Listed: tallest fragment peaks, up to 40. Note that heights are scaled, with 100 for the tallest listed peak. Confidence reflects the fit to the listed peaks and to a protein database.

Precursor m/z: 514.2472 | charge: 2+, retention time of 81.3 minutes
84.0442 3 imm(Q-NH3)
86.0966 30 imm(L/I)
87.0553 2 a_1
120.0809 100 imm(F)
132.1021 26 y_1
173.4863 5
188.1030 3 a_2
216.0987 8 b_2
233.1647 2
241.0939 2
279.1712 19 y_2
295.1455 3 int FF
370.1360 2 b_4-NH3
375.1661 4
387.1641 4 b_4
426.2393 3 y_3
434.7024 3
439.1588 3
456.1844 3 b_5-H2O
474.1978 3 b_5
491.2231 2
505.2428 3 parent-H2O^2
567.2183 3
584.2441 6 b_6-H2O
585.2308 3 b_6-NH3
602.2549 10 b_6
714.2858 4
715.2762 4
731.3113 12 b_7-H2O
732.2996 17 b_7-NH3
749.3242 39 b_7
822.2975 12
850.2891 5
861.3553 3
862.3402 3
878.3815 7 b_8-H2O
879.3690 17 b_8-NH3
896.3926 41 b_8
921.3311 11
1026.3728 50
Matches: {"NTNGSQFFI": 0.60, "NTNGSQFFL": 0.40}
Precursor neutral mass: 1026.480 Da

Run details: The sample was sourced from Homo sapiens. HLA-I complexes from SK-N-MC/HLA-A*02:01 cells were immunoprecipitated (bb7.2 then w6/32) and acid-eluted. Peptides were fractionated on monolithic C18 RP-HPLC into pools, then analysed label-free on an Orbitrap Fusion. Experimental condition: run type: fraction series; strain: SK-N-MC expressing HLA-A*02:01; material: cells; health: Ewing sarcoma; treatment: untreated; extract: HLA class I peptides (bb7.2 immunoprecipitation); fraction: 5. These are peptides measured without any protease digest. Which instrument? Orbitrap Fusion.